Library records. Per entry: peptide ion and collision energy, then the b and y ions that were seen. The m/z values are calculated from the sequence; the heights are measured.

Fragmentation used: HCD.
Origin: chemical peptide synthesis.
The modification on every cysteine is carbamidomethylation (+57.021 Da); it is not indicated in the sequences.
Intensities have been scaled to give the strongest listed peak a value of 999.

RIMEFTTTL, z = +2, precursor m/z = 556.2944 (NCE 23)
132.102 557 y1
233.150 898 y2
334.197 109 y3
389.699 115 b6(2+)
401.233 99 b3
490.747 96 b8(2+)
677.344 333 b5
778.392 506 b6
879.439 999 b7
980.487 619 b8

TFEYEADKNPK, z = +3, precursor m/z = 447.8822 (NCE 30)
147.113 153 y1
243.655 57 y4(2+)
244.166 637 y2
249.123 939 b2
301.169 21 y5(2+)
336.687 197 y6(2+)
358.208 340 y3
378.166 74 b3
401.209 194 y7(2+)
482.740 888 y8(2+)
486.303 572 y4
541.229 71 b4
547.262 772 y9(2+)
601.330 494 y5
620.796 461 y10(2+)
672.367 999 y6
741.309 22 b6
801.410 854 y7
964.473 515 y8
1093.516 59 y9

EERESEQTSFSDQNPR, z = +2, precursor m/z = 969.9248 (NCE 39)
175.119 182 y1
272.172 389 y2
386.215 49 y3
415.194 131 b3
514.273 999 y4
544.236 45 b4
612.262 25 b10(2+)
629.300 65 y5
631.268 47 b5
716.332 120 y6
760.311 136 b6
840.882 80 y14(2+)
863.401 101 y7
888.369 99 b7
905.404 215 y15(2+)
950.433 200 y8
989.417 46 b8
1051.480 227 y9
1076.449 91 b9
1179.539 133 y10
1223.517 42 b10
1308.582 97 y11
1310.550 53 b11
1395.614 123 y12
1425.576 428 b12
1524.656 99 y13
1553.635 40 b13
1667.678 76 b14

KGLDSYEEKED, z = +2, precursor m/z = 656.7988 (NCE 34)
134.045 161 y1
186.124 166 b2
263.087 155 y2
299.208 267 b3
391.182 639 y3
414.235 530 b4
501.267 159 b5
520.225 262 y4
525.759 35 b9(2+)
590.280 767 b10(2+)
649.268 101 y5
664.330 357 b6
793.373 630 b7
812.331 62 y6
899.363 159 y7
922.415 999 b8
1014.390 102 y8
1050.510 314 b9
1127.474 50 y9
1184.495 216 y10

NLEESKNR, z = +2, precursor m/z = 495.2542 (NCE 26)
175.119 44 y1
228.134 379 b2
289.162 65 y2
317.169 23 y5(2+)
357.177 139 b3
381.691 177 y6(2+)
417.257 36 y3
438.233 335 y7(2+)
504.289 224 y4
573.251 7 b5
633.331 440 y5
762.374 999 y6
875.458 21 y7

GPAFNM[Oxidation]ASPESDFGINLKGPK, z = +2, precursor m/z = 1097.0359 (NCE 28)
155.081 30 b2
226.119 86 b3
244.166 32 y2
301.187 505 y3
373.187 43 b4
429.282 144 y4
487.230 47 b5
542.366 85 y5
634.265 114 b6
656.409 172 y6
705.302 143 b7
792.334 340 b8
826.515 183 y8
853.925 82 y16(2+)
910.946 181 y17(2+)
973.583 359 y9
975.457 93 b19(2+)
984.480 236 y18(2+)
1018.430 107 b10
1019.999 32 y19(2+)
1068.525 46 y20(2+)
1175.642 170 y11
1220.489 144 b12
1401.737 999 y13
1488.769 342 y14
1559.806 196 y15

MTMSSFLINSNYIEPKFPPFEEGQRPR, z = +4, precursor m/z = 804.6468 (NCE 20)
233.095 447 b2
307.180 18 y5(2+)
364.136 88 b3
371.701 32 y6(2+)
451.168 123 b4
528.948 22 y13(3+)
538.200 65 b5
571.962 46 y14(3+)
606.810 104 y10(2+)
680.344 41 y11(2+)
685.268 66 b6
702.025 43 y17(3+)
731.036 115 y18(3+)
742.395 48 y6
744.391 50 y12(2+)
769.050 703 y19(3+)
792.918 162 y13(2+)
798.352 120 b7
806.745 999 y20(3+)
844.440 805 y21(3+)
857.439 66 y14(2+)
893.462 680 y22(3+)
911.437 59 b8
913.981 59 y15(2+)
922.473 520 y23(3+)
951.484 649 y24(3+)
995.164 476 y25(3+)
995.513 890 y16(2+)
1028.846 155 y26(3+)
1052.534 41 y17(2+)
1096.050 51 y18(2+)
1112.511 24 b10
1153.072 101 y19(2+)
1209.614 34 y20(2+)

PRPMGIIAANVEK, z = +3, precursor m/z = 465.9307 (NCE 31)
147.113 180 y1
254.161 109 b2
270.142 50 b5(2+)
276.155 131 y2
316.174 12 y6(2+)
326.684 87 b6(2+)
372.716 29 y7(2+)
375.224 72 y3
383.226 42 b7(2+)
418.744 14 b8(2+)
454.263 22 b9(2+)
482.254 33 b4
489.267 152 y4
511.284 66 b10(2+)
523.289 11 y10(2+)
539.276 762 b5
560.304 398 y5
560.818 25 b11(2+)
631.341 847 y6
652.360 999 b6
744.425 256 y7
765.444 98 b7
836.481 16 b8

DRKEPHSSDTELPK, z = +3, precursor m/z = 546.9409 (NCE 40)
147.113 551 y1
244.166 999 y2
272.135 46 b2
357.250 60 y3
382.196 223 b6(2+)
400.230 53 b3
425.712 100 b7(2+)
469.228 63 b8(2+)
526.741 203 b9(2+)
529.273 235 b4
577.265 180 b10(2+)
641.787 360 b11(2+)
684.344 54 y12(2+)
698.329 73 b12(2+)
763.385 133 b6
876.431 41 y8

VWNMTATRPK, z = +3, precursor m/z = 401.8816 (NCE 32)
147.113 123 y1
244.166 133 y2
251.161 9 y4(2+)
286.155 208 b2
286.679 20 y5(2+)
337.203 35 y6(2+)
400.198 188 b3
400.267 76 y3
402.723 66 y7(2+)
459.745 30 y8(2+)
501.314 389 y4
531.238 9 b4
552.785 34 y9(2+)
572.352 752 y5
673.399 999 y6
804.440 340 y7
918.483 182 y8

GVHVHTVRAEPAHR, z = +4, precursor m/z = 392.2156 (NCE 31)
156.593 66 y2(2+)
157.097 116 b2
175.119 785 y1
240.638 171 y4(2+)
294.156 291 b3
312.178 471 y2
362.865 38 b10(3+)
383.215 272 y3
391.879 315 y10(3+)
393.224 63 b4
418.728 56 y7(2+)
418.895 141 b12(3+)
424.902 82 y11(3+)
443.754 65 b8(2+)
464.581 188 b13(3+)
468.262 247 y8(2+)
470.588 591 y12(3+)
479.272 34 b9(2+)
480.268 415 y4
518.786 791 y9(2+)
543.794 282 b10(2+)
587.315 999 y10(2+)
627.839 95 b12(2+)
636.850 380 y11(2+)
680.347 64 y6

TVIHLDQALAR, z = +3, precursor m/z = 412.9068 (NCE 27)
175.119 167 y1
180.124 26 y3(2+)
201.123 273 b2
215.642 13 y4(2+)
246.156 262 y2
340.192 22 b6(2+)
359.240 441 y3
404.222 36 b7(2+)
430.277 414 y4
439.740 9 b8(2+)
451.266 69 b4
462.257 999 y8(2+)
496.282 63 b9(2+)
518.799 763 y9(2+)
558.336 222 y5
564.350 32 b5
568.333 214 y10(2+)
673.363 364 y6
679.377 134 b6
786.447 740 y7
807.436 103 b7
878.473 47 b8
923.506 60 y8

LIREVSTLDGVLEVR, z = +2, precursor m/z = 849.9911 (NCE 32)
175.119 413 y1
227.175 42 b2
274.187 575 y2
383.277 110 b3
542.803 33 b10(2+)
672.404 999 y6
787.431 44 y7
1001.563 45 y9
1027.578 873 b9
1084.600 131 b10
1088.595 236 y10
1183.668 107 b11
1187.663 121 y11
1296.752 85 b12
1316.706 240 y12
1425.795 391 b13
1524.863 46 b14

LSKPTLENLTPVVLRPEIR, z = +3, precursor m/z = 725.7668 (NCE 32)
175.119 58 y1
201.123 26 b2
288.203 135 y2
329.218 18 b3
514.298 20 y4
539.840 33 y9(2+)
590.364 39 y10(2+)
646.906 33 y11(2+)
703.928 102 y12(2+)
768.449 145 y13(2+)
769.445 41 b7
824.991 100 y14(2+)
875.515 100 y15(2+)
924.041 999 y16(2+)
944.549 10 b17(2+)
988.089 13 y17(2+)
1031.605 15 y18(2+)
1078.673 18 y9
1179.721 8 y10